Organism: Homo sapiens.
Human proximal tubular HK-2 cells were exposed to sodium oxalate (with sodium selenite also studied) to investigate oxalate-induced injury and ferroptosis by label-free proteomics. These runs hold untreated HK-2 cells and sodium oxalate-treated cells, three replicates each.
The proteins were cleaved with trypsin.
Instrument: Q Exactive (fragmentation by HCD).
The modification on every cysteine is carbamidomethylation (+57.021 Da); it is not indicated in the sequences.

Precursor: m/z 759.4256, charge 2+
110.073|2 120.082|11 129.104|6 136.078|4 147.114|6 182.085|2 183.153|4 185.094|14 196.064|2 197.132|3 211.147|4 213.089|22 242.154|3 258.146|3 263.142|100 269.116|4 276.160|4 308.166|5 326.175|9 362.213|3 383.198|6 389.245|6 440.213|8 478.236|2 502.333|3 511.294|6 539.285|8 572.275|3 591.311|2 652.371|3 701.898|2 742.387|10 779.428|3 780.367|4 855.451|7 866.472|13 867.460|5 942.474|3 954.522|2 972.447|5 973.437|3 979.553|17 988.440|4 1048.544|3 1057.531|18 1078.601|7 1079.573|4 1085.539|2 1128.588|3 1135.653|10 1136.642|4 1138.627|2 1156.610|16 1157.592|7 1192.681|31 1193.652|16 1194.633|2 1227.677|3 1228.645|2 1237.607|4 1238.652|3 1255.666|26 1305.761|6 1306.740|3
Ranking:
* DPLGGVISNYLLEK - 99%
Chemical formula: C69H112N16O22
Precursor mass error: +15.1 ppm
Share of listed intensity explained: 40%
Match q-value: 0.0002
Protein match: Unconventional myosin-Ib (MYO1B, O43795)
Residues: 179-192
Protein's organism: Homo sapiens
Peptide ends: one end was not made by the enzyme
Residues whose order the peaks leave open: N9-Y10
Assigned peaks: y1-H2O 129.10 | immonium Y 136.08 | y1 147.11 | a2 185.09 | b2 213.09 | y2-H2O 258.15 | y2 276.16 | b3-H2O 308.17 | b3 326.18 | b4 383.20 | y3 389.25 | b5 440.21 | int(ISNY) 478.24 | y4 502.33 | a6 511.29 | b6 539.29 | b7 652.37 | y13²⁺ 701.90 | y6 779.43 | y7 866.47 | y8 979.55 | y9 1078.60 | y10 1135.65 | y11 1192.68 | y12 1305.76